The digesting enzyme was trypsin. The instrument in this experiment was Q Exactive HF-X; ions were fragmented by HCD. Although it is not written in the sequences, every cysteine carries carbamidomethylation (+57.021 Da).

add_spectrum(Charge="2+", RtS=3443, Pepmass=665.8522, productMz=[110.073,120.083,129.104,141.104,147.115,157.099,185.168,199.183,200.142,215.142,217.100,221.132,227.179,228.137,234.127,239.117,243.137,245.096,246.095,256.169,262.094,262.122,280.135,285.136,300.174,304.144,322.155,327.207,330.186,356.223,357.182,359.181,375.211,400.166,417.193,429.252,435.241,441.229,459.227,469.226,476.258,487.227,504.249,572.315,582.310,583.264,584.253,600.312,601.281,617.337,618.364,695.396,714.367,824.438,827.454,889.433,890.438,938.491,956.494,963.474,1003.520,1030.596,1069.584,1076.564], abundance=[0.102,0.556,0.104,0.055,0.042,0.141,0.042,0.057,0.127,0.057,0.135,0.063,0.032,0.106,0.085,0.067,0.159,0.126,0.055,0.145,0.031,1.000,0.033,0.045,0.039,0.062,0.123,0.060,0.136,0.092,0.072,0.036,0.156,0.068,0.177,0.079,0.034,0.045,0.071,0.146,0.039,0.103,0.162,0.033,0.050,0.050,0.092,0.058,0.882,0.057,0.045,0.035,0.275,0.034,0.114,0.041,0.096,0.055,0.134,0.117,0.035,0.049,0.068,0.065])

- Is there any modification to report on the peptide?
  None to report.

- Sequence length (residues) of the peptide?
  11 residues.

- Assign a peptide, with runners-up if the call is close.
  FNIEIIPSHFN, secure, 99%

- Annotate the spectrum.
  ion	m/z
y_2 +FN	280.135
y_3 +H	417.193
y_5 +PS	601.281
y_6 +I	714.367
y_7 +I	827.454
y_8 +E	956.494
y_9 +I	1069.584
b_2 +FN	262.122
b_3 +I	375.211
b_4 +E	504.249
b_5 +I	617.337
y_3-17	400.166
y_5-18	583.264
y_5-17	584.253
y_8-18	938.491
b_2-17	245.096
b_4-17	487.227
b_5-17	600.312
a_2	234.127
a_4	476.258
internal-II-28	199.183
internal-NI-28	200.142
internal-IE-28	215.142
internal-II	227.179
internal-NI	228.137
internal-IE	243.137
internal-HF	285.136
internal-PSH-18	304.144
internal-PSH	322.155
internal-IEI	356.223
internal-NIE	357.182
internal-IPSH	435.241
internal-PSHF	469.226
H immonium	110.073
F immonium	120.083

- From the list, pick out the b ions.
  b2, b3, b4 and b5.

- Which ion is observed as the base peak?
  At m/z 262.122: b_2, corresponding to the first 2 residues (FN), charge 1+.